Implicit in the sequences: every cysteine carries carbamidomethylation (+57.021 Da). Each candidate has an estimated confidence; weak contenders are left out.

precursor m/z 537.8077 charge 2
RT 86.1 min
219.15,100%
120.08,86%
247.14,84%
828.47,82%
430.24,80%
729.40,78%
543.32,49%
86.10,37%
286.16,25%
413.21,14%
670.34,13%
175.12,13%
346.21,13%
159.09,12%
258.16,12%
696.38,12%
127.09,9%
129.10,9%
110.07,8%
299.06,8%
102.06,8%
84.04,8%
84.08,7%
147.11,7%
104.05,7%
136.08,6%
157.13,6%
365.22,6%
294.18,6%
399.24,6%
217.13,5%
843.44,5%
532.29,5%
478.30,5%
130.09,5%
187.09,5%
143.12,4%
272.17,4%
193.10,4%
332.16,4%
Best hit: FVVWLPSAR - high
Modified residues: none; Monoisotopic mass: 1073.6022 Da; Mass error: -1.3 ppm; Share of listed intensity explained: 81%; Cleavages seen: 5 of 8; Measured neutral mass: 1073.601 Da; Order not shown by the fragments: F1-V2, P6-A8
Explained peaks: 175.12 y1+ | 430.24 y4+ | 543.32 y5+ | 729.40 y6+ | 828.47 y7+ | 247.14 b2+ | 346.21 b3+ | 532.29 b4+ | 413.21 y4-NH3+ | 219.15 a2+ | 258.16 internal-VW-CO | 286.16 internal-VW | 399.24 internal-VWL | 86.10 imm. L/I | 120.08 imm. F | 159.09 imm. W
Probably mixed in: KPLDSEPFSMLAFK (3+), giving 147.11 y1+ | 294.18 y2+ | 365.22 y3+ | 478.30 y4+ | 670.34 b6+ | 696.38 y6+ | 843.44 y7+

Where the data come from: The sample was prepared from Methylocystis hydrogenophila. The sample: strain: SC2; material: cells. The proteins were cleaved with trypsin. Data were collected on Q Exactive.